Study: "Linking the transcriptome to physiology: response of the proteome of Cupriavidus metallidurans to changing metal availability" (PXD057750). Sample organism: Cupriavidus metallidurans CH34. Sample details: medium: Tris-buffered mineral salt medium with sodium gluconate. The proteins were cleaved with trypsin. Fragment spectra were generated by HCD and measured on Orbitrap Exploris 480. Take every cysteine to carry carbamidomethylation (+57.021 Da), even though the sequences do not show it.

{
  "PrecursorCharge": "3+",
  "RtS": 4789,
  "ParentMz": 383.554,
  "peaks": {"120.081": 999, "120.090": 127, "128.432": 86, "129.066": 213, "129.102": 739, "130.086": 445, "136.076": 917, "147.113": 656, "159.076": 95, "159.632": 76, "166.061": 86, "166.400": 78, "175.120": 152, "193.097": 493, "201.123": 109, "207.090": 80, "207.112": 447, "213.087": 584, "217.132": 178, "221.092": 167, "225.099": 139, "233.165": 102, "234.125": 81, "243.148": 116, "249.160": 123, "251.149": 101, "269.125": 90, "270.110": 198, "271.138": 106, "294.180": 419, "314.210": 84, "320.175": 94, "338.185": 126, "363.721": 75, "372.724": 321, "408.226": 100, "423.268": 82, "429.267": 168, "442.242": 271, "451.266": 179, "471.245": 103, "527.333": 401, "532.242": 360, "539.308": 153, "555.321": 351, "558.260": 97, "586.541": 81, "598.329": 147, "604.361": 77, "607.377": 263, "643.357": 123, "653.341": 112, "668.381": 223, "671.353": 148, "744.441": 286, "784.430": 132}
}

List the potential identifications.
AGYLHSLLFK - 99%

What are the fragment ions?
y1+ (147.113), y2+ (294.180), y5+ (607.377), y6+ (744.441), y6++ (372.724), y7++ (429.267), y9++ (539.308), b2+ (129.066), y1-H2O+ (129.102), y1-NH3+ (130.086), y6-H2O++ (363.721), int. SLL (314.210), int. LHS (338.185), int. LHSL (451.266), imm F (120.081), imm Y (136.076)